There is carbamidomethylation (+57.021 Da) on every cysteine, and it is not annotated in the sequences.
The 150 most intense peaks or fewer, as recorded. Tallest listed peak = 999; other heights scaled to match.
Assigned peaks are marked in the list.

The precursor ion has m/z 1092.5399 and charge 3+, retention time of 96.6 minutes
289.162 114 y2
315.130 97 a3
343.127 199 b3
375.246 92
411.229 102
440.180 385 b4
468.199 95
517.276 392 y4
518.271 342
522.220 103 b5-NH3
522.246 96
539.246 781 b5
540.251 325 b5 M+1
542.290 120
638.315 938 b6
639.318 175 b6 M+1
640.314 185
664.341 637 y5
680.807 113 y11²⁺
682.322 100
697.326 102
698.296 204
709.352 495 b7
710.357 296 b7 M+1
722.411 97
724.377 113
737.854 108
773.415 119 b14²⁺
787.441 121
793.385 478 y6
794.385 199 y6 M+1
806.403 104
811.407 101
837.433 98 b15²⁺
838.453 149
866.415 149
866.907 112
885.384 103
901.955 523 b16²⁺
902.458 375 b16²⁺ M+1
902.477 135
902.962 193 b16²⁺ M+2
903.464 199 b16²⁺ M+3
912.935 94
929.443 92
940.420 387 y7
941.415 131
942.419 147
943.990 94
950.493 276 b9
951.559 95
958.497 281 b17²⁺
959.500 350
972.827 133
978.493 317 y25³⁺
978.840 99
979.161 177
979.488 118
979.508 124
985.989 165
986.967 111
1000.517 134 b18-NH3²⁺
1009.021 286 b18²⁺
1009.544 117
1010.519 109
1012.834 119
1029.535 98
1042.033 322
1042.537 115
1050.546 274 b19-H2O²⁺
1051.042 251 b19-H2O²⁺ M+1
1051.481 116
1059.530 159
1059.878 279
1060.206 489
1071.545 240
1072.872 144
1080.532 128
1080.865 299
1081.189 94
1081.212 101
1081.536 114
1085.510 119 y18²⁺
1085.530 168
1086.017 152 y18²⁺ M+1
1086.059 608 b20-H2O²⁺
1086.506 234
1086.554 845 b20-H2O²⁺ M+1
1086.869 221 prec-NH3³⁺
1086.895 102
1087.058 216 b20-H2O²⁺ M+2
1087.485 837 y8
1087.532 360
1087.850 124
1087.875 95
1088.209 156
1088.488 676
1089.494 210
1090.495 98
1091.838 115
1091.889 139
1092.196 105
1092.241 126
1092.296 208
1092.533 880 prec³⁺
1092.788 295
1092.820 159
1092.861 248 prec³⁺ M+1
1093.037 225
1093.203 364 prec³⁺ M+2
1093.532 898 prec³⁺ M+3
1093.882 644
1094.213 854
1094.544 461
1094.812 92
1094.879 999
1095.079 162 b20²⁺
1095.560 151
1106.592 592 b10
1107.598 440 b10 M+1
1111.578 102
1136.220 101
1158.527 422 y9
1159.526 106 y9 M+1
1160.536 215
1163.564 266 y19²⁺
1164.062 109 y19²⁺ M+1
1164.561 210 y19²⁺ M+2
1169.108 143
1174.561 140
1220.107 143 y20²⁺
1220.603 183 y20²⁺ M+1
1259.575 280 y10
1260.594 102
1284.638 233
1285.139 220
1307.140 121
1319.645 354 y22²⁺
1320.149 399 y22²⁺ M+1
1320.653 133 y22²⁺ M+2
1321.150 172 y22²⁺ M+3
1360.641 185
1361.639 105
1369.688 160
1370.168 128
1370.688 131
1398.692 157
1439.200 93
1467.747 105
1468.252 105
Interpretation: [Acetyl]-ANDPVVAQLRPDQVQEITTAFM[Oxidation]EFDINR (confidence 99%)
Elemental formula: C142H223N39O48S
Share of listed intensity explained: 52%
Bonds covered: 20 of 27
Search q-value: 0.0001
Precursor neutral mass: 3274.598 Da
Order not shown by the fragments: A1-D3, P11-V14, D25-I26, N27-R28

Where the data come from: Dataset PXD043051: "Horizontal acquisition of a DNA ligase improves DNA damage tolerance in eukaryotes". The sample material stems from Adineta vaga. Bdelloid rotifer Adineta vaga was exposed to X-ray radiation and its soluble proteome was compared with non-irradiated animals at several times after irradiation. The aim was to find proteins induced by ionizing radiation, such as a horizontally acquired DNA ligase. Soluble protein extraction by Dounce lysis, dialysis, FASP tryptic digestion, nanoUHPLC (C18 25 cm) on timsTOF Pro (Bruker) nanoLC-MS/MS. Protein cleavage by trypsin. Run on timsTOF Pro.